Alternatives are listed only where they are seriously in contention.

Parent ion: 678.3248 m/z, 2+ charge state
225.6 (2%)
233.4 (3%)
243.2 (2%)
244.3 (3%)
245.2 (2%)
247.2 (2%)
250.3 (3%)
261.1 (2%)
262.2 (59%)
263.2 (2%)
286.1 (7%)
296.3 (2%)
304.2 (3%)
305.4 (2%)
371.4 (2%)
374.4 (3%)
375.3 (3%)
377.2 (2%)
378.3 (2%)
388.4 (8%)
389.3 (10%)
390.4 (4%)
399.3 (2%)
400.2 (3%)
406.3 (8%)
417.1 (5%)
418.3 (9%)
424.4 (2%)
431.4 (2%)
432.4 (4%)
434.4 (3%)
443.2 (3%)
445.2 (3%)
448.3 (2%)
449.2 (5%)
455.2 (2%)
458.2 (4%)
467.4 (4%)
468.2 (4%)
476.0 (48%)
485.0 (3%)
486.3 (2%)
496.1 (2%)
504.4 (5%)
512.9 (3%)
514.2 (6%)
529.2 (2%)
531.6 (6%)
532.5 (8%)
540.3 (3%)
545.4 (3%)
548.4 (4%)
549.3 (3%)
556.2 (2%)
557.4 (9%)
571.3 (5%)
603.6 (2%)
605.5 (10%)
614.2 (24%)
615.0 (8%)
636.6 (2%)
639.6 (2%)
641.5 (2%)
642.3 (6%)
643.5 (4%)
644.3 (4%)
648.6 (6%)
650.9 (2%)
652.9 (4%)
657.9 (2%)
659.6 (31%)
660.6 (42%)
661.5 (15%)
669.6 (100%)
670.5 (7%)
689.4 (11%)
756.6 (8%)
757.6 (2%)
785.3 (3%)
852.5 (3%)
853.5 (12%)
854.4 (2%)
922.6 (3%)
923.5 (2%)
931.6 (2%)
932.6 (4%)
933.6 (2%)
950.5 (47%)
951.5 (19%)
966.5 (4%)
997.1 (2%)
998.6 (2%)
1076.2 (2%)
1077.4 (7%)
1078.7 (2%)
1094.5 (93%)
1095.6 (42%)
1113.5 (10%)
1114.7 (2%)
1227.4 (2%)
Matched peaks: 262.2 is y2; 377.2 is y3; 571.3 is y5; 756.6 is y7; 853.5 is y8; 950.5 is y9; 476.0 is y9 2+; 1113.5 is y10; 557.4 is y10 2+; 614.2 is y11 2+; 243.2 is b2; 406.3 is b3; 922.6 is b8; 1094.5 is b10; 418.3 is y8-H2O 2+; 605.5 is y11-H2O 2+; 388.4 is b3-H2O; 389.3 is b3-NH3; 486.3 is b4-NH3; 669.6 is precursor-H2O 2+; 390.4 is b3-NH3 isotope; 757.6 is y7 isotope; 854.4 is y8 isotope; 923.5 is b8 isotope; 951.5 is y9 isotope; 1095.6 is b10 isotope
Sequences that fit:
1. KNYPPGQHGN(deam)SR, 99%
Formula: C57H86N20O19
Cleavages seen: 9 of 11
Taxon: Bacteroides thetaiotaomicron
Stretches of unproven order: G6-Q7, S11-R12

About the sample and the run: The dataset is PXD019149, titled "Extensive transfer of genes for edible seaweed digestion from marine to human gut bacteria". The sample under study is from Bacteroides thetaiotaomicron. Sample conditions: strain: 3731. Protease used: trypsin. Tandem mass spectra were obtained on LTQ Orbitrap Classic by means of CID fragmentation. Fragment m/z values are accurate only to about 0.5.